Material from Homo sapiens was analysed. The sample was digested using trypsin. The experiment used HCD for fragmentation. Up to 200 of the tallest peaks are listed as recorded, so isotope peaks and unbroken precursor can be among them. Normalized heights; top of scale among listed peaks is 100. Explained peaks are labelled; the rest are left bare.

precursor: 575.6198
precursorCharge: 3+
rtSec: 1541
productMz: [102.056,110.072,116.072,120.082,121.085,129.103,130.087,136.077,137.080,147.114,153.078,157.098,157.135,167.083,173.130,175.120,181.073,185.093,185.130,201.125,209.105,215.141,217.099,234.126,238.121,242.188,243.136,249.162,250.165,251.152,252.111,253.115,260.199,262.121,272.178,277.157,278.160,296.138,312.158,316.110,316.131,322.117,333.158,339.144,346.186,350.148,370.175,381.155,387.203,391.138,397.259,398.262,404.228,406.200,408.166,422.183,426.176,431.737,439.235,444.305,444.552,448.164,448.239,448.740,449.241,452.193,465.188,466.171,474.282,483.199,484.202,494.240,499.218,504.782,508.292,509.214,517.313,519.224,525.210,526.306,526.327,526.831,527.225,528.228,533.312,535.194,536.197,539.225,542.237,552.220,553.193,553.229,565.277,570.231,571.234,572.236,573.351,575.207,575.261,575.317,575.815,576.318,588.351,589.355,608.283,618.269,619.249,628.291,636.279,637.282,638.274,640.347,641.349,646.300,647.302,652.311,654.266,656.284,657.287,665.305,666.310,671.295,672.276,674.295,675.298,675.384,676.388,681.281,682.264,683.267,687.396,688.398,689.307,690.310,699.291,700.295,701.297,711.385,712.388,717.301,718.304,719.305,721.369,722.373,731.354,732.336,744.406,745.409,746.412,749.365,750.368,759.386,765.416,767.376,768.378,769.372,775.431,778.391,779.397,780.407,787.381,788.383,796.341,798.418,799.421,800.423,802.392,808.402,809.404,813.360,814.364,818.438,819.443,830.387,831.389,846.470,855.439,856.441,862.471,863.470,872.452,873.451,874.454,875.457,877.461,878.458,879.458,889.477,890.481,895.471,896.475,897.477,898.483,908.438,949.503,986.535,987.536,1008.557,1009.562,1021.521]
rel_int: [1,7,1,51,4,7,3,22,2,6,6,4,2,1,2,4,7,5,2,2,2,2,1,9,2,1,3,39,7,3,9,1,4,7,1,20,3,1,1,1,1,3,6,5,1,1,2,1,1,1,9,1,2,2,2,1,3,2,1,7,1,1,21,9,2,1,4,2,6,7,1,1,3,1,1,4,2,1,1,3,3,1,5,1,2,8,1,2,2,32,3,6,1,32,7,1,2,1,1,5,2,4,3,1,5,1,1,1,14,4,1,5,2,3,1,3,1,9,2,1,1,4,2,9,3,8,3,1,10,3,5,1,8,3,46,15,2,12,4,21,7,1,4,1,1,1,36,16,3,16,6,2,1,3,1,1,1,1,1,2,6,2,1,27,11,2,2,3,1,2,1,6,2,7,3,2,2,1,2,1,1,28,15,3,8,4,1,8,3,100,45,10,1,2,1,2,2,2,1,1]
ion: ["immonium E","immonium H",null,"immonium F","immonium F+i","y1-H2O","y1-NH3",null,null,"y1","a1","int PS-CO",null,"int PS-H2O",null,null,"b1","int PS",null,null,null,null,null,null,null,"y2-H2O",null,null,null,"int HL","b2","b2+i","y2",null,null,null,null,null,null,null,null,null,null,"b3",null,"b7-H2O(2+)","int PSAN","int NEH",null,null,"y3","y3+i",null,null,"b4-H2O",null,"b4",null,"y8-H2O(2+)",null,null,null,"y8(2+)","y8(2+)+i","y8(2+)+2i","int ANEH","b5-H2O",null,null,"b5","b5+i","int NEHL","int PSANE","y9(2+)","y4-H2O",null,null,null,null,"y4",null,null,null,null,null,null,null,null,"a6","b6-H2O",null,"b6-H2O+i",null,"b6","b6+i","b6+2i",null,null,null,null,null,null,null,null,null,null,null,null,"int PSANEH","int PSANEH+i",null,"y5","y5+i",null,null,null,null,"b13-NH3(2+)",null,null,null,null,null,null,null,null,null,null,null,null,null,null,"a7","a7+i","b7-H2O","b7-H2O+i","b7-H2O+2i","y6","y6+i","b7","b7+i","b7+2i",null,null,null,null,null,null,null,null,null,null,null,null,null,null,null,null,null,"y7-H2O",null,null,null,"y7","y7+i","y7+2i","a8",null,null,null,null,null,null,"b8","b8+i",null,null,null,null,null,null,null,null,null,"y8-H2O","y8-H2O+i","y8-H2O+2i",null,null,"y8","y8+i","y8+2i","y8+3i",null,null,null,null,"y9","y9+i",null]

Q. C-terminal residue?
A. Lysine, K.

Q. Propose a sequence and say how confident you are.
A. [Carbamyl]-HASSGSFLPSANEHLK [99%]

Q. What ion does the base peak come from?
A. The ion at m/z 895.471 is y8, corresponding to the last 8 residues (PSANEHLK), charge 1+.

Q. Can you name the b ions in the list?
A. b1, b2, b3, b4, b5, b6, b7 and b8.

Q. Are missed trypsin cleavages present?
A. No.

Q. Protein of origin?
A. Glutaredoxin-3 (GLRX3, O76003), residues 115 to 130.